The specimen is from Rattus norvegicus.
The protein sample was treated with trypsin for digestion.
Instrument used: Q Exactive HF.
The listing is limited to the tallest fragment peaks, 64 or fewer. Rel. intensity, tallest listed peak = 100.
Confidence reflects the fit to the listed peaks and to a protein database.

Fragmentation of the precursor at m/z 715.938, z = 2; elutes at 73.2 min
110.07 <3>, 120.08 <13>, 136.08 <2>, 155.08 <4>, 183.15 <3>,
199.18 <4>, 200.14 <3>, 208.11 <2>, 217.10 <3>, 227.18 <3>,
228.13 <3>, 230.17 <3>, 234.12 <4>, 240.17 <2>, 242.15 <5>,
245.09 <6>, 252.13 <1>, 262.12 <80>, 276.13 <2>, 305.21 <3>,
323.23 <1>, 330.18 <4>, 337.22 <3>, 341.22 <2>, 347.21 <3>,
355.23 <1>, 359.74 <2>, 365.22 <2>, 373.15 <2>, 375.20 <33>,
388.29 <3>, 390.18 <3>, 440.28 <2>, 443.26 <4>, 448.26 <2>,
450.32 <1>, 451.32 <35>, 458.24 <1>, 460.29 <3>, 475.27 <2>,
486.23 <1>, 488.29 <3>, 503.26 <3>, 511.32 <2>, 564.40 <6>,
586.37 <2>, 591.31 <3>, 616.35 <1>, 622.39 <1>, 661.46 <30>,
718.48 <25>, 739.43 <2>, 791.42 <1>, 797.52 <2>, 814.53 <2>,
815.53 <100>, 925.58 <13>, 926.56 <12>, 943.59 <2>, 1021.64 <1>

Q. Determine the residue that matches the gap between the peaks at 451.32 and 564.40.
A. Difference 113.08, in line with leucine or isoleucine (L/I) (residue mass 113.08).

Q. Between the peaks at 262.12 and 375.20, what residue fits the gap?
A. The difference is 113.08, which corresponds to leucine or isoleucine (L/I), residue mass 113.08.

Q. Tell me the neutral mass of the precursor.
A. 1429.861 Da, calculated as (m/z − 1.00728) × 2.

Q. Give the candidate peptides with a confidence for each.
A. FNIIQPGPIK(tmtpro) - 99%

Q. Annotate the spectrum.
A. 451.32 = y1, 564.40 = y2, 661.46 = y3, 718.48 = y4, 815.53 = y5, 943.59 = y6, 262.12 = b2, 375.20 = b3, 488.29 = b4, 616.35 = b5, 926.56 = y6-NH3, 245.09 = b2-NH3, 234.12 = a2, 347.21 = a3, 460.29 = a4, 155.08 = int(PG), 199.18 = int(II-CO), 200.14 = int(NI-CO), 227.18 = int(II), 228.13 = int(NI), 242.15 = int(IQ), 252.13 = int(PGP), 341.22 = int(NII), 355.23 = int(IIQ), 365.22 = int(PGPI), 120.08 = Imm-F, 305.21 = tag ion

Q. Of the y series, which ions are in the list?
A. y1, y2, y3, y4, y5 and y6.

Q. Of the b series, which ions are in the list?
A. b2, b3, b4 and b5.

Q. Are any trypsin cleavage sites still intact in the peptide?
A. None present.

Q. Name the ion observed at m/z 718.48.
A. Peak m/z 718.48 -> y4: the last 4 residues (GPIK), charge 1+.